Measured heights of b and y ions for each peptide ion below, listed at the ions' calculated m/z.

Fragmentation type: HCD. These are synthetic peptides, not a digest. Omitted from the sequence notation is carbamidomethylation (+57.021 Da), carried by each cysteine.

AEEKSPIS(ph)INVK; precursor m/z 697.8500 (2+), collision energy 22
147.113/28 = y1
201.087/19 = b2
246.181/18 = y2
330.130/26 = b3
360.224/24 = y3
458.225/46 = b4
473.308/21 = y4
533.289/28 = y9^2
545.257/63 = b5
597.810/95 = y10^2
755.393/22 = b7
850.443/78 = y7
937.475/100 = y8
1248.587/20 = b11

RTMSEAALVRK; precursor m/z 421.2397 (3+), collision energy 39
147.113/22 = y1
258.156/13 = b2
258.187/6 = y4^2
293.705/6 = y5^2
303.214/13 = y2
389.197/28 = b3
402.282/52 = y3
476.229/39 = b4
515.366/60 = y4
586.404/54 = y5
605.271/100 = b5
657.441/30 = y6
676.308/33 = b6
747.345/14 = b7

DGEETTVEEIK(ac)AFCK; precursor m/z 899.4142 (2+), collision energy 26
147.113/7 = y1
173.056/6 = b2
302.098/22 = b3
307.143/23 = y2
431.141/15 = b4
454.212/23 = y3
525.249/31 = y4
532.189/9 = b5
633.236/7 = b6
695.354/35 = y5
732.305/5 = b7
808.439/20 = y6
861.347/4 = b8
937.481/30 = y7
990.390/6 = b9
1066.524/100 = y8
1103.474/2 = b10
1165.592/46 = y9
1266.640/43 = y10
1273.579/2 = b11
1344.617/2 = b12
1367.688/26 = y11
1496.730/6 = y12

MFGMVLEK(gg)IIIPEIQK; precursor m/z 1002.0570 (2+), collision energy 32
147.113/4 = y1
275.171/10 = y2
279.116/7 = b2
336.138/28 = b3
388.255/10 = y3
467.178/9 = b4
566.247/7 = b5
614.351/100 = y5
679.331/3 = b6
727.435/27 = y6
840.519/18 = y7
953.603/18 = y8
1050.511/5 = b8
1163.595/7 = b9
1195.741/14 = y9
1276.679/7 = b10
1324.783/16 = y10
1389.763/7 = b11
1437.868/13 = y11

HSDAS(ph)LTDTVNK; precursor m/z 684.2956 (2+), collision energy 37
147.113/34 = y1
225.098/67 = b2
261.156/100 = y2
340.125/21 = b3
360.224/8 = y3
411.162/21 = b4
461.272/25 = y4
576.299/10 = y5
677.346/14 = y6

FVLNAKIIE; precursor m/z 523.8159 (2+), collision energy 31
148.060/38 = y1
247.144/100 = b2
261.145/14 = y2
360.228/6 = b3
374.229/1 = y3
393.747/2 = b7^2
400.747/8 = y7^2
474.271/4 = b4
502.324/12 = y4
545.308/7 = b5
573.361/21 = y5
673.403/8 = b6
687.404/38 = y6
786.487/34 = b7
800.488/100 = y7
899.571/16 = b8

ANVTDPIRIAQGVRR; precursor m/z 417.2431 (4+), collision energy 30
175.119/5 = y1
186.087/18 = b2
285.156/1 = b3
389.247/100 = y10^3
400.248/1 = y7^2
427.590/26 = y11^3
461.272/64 = y12^3
487.310/1 = y4
494.295/49 = y13^3
497.951/3 = b14^3
532.309/11 = y14^3
583.367/15 = y10^2
640.881/5 = y11^2
691.405/8 = y12^2

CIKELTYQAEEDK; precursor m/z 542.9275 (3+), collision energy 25
147.113/4 = y1
262.140/11 = y2
274.122/8 = b2
296.135/3 = y5^2
322.675/1 = b5^2
360.164/9 = y6^2
373.199/17 = b6^2
391.182/8 = y3
402.217/2 = b3
441.696/21 = y7^2
454.731/9 = b7^2
492.219/3 = y8^2
518.760/22 = b8^2
520.225/21 = y4
531.260/15 = b4
554.279/3 = b9^2
591.262/100 = y5
618.800/1 = b10^2
644.344/15 = b5
677.330/13 = y11^2
719.321/54 = y6
733.872/1 = y12^2
745.391/51 = b6
882.384/27 = y7
908.455/17 = b7
983.432/3 = y8
1036.513/1 = b8

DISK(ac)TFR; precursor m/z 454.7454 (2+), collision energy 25
175.119/2 = y1
229.118/14 = b2
316.150/2 = b3
322.187/4 = y2
340.690/18 = y5^2
397.232/2 = y6^2
423.235/14 = y3
593.341/10 = y4
680.373/100 = y5

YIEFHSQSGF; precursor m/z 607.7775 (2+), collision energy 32
166.086/100 = y1
223.108/20 = y2
277.155/21 = b2
310.140/6 = y3
406.197/7 = b3
438.198/2 = y4
453.211/5 = b7^2
525.230/5 = y5
662.289/21 = y6
690.325/6 = b5
777.357/12 = b6
809.358/13 = y7
905.415/7 = b7
938.400/45 = y8
992.447/4 = b8
1049.469/7 = b9
1051.484/8 = y9

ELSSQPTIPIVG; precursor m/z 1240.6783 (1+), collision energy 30
175.108/5 = y2
243.134/26 = b2
330.166/20 = b3
385.245/100 = y4
417.198/7 = b4
498.329/17 = y5
545.257/59 = b5
642.309/6 = b6
696.429/35 = y7
743.357/19 = b7
856.441/31 = b8

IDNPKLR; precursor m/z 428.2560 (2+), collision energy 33
175.119/80 = y1
229.118/21 = b2
257.179/16 = y4^2
288.203/15 = y2
314.200/51 = y5^2
371.714/22 = y6^2
513.351/100 = y4
627.394/79 = y5
742.421/86 = y6

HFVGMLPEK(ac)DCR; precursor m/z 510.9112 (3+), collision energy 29
175.119/4 = y1
285.135/14 = b2
310.645/3 = y4^2
335.150/36 = y2
384.203/5 = b3
423.692/100 = y6^2
441.224/23 = b4
450.177/11 = y3
480.234/2 = y7^2
572.265/66 = b5
620.282/28 = y4
685.349/35 = b6
749.325/28 = y5
846.377/80 = y6

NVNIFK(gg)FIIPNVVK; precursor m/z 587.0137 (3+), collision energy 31
147.113/3 = y1
214.119/26 = b2
246.181/5 = y2
278.676/9 = y5^2
328.162/15 = b3
335.218/2 = y6^2
345.250/4 = y3
441.246/12 = b4
459.293/4 = y4
489.264/2 = b7^2
556.345/100 = y5
586.364/10 = y9^2
588.314/4 = b5
659.898/14 = y10^2
669.429/47 = y6
716.440/15 = y11^2
773.461/6 = y12^2
782.513/25 = y7
830.452/3 = b6
929.582/30 = y8
977.520/10 = b7
1090.604/8 = b8
1171.720/5 = y9
1318.788/3 = y10